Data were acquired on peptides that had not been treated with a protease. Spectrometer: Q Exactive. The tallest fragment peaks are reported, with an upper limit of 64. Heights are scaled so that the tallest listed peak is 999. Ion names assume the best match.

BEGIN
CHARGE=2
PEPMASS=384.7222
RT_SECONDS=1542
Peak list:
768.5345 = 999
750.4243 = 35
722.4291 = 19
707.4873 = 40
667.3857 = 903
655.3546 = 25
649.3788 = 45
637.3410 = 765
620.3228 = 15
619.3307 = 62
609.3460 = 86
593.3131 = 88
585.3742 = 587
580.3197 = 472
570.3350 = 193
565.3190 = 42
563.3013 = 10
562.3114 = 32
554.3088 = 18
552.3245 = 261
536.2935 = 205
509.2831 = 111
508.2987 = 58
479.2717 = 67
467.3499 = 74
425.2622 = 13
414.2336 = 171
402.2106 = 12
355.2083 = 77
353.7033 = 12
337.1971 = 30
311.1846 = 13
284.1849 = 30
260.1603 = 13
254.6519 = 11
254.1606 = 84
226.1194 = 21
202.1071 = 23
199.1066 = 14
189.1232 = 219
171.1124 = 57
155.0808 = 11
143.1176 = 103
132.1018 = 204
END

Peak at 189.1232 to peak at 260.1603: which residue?
The spacing comes out at 71.0371. That corresponds to alanine (A), residue mass 71.0371.

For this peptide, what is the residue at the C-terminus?
Leucine or isoleucine (L/I).

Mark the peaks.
{"y7": 667.3857, "b7": 637.3410, "b6": 580.3197, "a6": 552.3245, "y2": 189.1232, "int. PRPGAG": 536.2935, "y1": 132.1018, "y6": 570.3350, "y5": 414.2336, "b5": 509.2831, "a7": 609.3460, "int. PR": 254.1606, "b3": 355.2083, "int. PRPGA": 479.2717, "b7-H2O": 619.3307, "a2": 171.1124, "b6-H2O": 562.3114, "b3-H2O": 337.1971, "int. PGA": 226.1194, "b2": 199.1066, "int. RPG": 311.1846, "y3": 260.1603, "int. PG": 155.0808}

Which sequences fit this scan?
TPRPGAGL - 0.99

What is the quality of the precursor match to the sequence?
The theoretical value, m/z 384.7218, yields a relative error of +1.1 ppm.